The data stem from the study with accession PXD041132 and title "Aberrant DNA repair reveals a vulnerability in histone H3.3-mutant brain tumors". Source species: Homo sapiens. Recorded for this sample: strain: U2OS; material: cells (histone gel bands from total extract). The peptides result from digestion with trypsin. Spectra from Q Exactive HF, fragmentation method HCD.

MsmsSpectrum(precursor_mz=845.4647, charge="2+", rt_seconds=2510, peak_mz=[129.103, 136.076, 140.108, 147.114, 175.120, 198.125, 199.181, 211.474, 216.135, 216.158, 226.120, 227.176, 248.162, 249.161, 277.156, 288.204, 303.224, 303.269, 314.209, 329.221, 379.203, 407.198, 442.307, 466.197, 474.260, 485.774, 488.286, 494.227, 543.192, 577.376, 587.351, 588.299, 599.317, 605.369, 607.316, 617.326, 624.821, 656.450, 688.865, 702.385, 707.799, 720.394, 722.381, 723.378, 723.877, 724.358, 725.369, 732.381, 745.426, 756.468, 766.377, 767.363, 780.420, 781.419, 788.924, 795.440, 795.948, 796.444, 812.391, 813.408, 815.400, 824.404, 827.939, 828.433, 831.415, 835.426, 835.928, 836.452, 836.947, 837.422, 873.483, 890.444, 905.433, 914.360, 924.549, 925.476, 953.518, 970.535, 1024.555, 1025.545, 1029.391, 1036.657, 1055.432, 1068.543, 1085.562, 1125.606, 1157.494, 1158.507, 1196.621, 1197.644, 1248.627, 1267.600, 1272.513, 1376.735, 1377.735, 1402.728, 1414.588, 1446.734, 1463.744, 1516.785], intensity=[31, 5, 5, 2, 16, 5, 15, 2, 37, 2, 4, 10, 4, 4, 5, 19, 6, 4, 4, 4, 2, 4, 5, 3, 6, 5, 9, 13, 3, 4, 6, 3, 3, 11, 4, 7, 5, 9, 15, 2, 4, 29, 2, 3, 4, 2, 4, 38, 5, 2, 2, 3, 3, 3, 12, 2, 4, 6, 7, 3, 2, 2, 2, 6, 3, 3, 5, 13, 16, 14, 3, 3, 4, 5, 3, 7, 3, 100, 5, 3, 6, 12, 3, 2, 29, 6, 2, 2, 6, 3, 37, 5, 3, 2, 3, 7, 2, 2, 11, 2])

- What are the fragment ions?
  175.120 → y1 +R
288.204 → y2 +L
488.286 → y4 +AE
617.326 → y5 +E
745.426 → y6 +K
873.483 → y7 +Q
970.535 → y8 +P
485.774 → y8++
1085.562 → y9 +D
1248.627 → y10 +Y
624.821 → y10++
1376.735 → y11 +K
688.865 → y11++
1463.744 → y12 +S
732.381 → y12++
788.924 → y13++ +L
227.176 → b2 +LL
314.209 → b3 +S
442.307 → b4 +K
605.369 → b5 +Y
720.394 → b6 +D
1402.728 → b12
599.317 → y5-H2O
953.518 → y8-NH3
1068.543 → y9-NH3
1446.734 → y12-NH3
723.378 → y12-H2O++
702.385 → b6-H2O
199.181 → a2
577.376 → a5
836.947 → p-NH3++
198.125 → internal PQ-CO
216.135 → internal SK
226.120 → internal PQ
329.221 → internal LSK
494.227 → internal SKYD
136.076 → imm Y
723.877 → y12-H2O++ M+1
1377.735 → y11 M+1

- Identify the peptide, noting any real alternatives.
  LLSKYDPQKEAELR - almost certain